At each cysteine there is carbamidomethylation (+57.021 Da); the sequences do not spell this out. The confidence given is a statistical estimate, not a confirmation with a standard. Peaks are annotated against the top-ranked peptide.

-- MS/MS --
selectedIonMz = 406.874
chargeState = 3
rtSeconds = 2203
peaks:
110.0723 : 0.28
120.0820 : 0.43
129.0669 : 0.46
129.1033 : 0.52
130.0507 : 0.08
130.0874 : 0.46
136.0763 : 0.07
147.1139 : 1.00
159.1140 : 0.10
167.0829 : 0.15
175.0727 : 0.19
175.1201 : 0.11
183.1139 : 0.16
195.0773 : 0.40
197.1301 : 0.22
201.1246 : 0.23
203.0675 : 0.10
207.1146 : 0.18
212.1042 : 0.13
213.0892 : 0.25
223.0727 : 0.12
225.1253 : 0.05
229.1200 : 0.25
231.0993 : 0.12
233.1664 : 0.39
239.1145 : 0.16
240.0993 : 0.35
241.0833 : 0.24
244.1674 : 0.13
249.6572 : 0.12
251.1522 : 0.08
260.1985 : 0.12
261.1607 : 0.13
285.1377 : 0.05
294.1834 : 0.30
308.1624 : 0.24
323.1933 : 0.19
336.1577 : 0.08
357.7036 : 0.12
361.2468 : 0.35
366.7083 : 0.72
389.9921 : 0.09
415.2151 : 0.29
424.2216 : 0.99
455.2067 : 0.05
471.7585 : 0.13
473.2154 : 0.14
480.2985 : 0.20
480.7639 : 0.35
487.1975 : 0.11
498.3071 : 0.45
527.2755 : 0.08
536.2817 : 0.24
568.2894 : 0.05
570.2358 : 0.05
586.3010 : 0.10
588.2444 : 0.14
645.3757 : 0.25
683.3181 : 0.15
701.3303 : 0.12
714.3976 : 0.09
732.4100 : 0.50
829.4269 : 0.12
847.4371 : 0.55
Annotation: 147.1139 = y1 | 260.1985 = y2 | 361.2468 = y3 | 498.3071 = y4 | 249.6572 = y4²⁺ | 645.3757 = y5 | 323.1933 = y5²⁺ | 732.4100 = y6 | 366.7083 = y6²⁺ | 847.4371 = y7 | 424.2216 = y7²⁺ | 480.7639 = y8²⁺ | 129.1033 = y1-H2O | 130.0874 = y1-NH3 | 480.2985 = y4-H2O | 714.3976 = y6-H2O | 357.7036 = y6-H2O²⁺ | 829.4269 = y7-H2O | 415.2151 = y7-H2O²⁺ | 471.7585 = y8-H2O²⁺ | 536.2817 = y9-H2O²⁺ | 241.0833 = b2-H2O | 231.0993 = a2 | 175.0727 = int DS-CO | 201.1246 = int LD-CO | 203.0675 = int DS | 229.1200 = int LD | 239.1145 = int HT | 285.1377 = int FH | 473.2154 = int SFHT | 487.1975 = int DSFH | 110.0723 = imm H | 120.0820 = imm F
Candidates, best first: {"EQ[Deamidated]LDSFHTLK": "90%", "EQLDSFHTLK isolated at M+1": "5%"}
Either deamidation, or the instrument picked a heavier isotope.
Chemical formula: C54H83N13O19; Calculated monoisotopic mass: 1217.5928 Da; Protein: Toll-like receptor 2 (TLR2, O60603); Organism: Homo sapiens; Neutral mass: 1217.600 Da

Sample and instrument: The sample was sourced from Homo sapiens. enzyme=trypsin. Fragmentation type: HCD.